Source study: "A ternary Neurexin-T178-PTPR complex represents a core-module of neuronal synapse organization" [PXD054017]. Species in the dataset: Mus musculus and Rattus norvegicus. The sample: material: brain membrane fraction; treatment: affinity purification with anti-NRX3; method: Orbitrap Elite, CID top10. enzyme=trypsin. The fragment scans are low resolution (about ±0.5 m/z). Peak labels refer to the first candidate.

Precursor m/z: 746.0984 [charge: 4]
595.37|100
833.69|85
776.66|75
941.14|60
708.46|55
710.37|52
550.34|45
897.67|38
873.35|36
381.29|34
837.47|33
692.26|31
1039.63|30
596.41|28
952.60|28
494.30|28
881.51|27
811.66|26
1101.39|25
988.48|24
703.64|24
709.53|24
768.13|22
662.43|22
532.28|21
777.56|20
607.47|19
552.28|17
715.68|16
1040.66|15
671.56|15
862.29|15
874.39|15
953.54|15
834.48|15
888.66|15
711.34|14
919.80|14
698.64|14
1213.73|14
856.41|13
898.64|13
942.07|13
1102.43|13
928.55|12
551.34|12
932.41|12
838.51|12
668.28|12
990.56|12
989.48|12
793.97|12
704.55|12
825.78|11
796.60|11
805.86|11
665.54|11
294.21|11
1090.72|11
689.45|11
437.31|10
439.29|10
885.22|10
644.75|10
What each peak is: 294.21 (y2) | 381.29 (y3) | 494.30 (y4) | 595.37 (y5) | 708.46 (y6) | 837.47 (y7) | 952.60 (y8) | 1039.63 (y9) | 1213.73 (y11) | 607.47 (y11 2+) | 671.56 (y12 2+) | 776.66 (y14 2+) | 833.69 (y15 2+) | 897.67 (y16 2+) | 941.14 (y17 2+) | 437.31 (b4) | 550.34 (b5) | 710.37 (b6) | 873.35 (b7) | 988.48 (b8) | 885.22 (b15 2+) | 928.55 (b16 2+) | 532.28 (b5-H2O) | 692.26 (b6-H2O) | 551.34 (b5 13C) | 596.41 (y5 13C) | 709.53 (y6 13C) | 711.34 (b6 13C) | 838.51 (y7 13C) | 874.39 (b7 13C) | 953.54 (y8 13C) | 989.48 (b8 13C) | 1040.66 (y9 13C)
Possible identities:
#1 GSEYLC(cam)YDLSQNPIQSSSDEITLSFK (confidence 0.99)
Mods: carbamidomethylation on C6
Chemical formula: C129H197N31O48S
Calculated mass: 2980.3648 Da
Intensity explained: 68%
Cleavages seen: 20 of 25
Measured neutral mass: 2980.364 Da